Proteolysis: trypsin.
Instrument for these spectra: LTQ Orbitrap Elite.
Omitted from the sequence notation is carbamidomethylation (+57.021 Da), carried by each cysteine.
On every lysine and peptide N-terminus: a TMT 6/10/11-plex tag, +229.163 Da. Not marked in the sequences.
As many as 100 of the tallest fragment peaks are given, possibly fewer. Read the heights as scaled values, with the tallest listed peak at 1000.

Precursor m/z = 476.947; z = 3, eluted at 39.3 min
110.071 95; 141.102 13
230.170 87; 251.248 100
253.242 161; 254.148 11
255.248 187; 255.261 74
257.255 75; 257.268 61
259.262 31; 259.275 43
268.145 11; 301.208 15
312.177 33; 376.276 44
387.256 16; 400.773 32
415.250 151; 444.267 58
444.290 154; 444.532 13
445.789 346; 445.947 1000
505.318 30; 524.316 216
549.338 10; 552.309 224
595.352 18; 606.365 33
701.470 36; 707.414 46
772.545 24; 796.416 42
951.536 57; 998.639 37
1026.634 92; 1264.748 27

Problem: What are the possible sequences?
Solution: ANHAVTTEK
Estimated confidence: 99%

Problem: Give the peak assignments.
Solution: 376.276 [y(1)]; 505.318 [y(2)]; 606.365 [y(3)]; 707.414 [y(4)]; 301.208 [b(1)]; 415.250 [b(2)]; 552.309 [b(3)]; 312.177 [b(4)(2+)]; 268.145 [b(3)-NH3(2+)]; 387.256 [a(2)]; 524.316 [a(3)]; 110.071 [immonium H]; 230.170 [tag ion]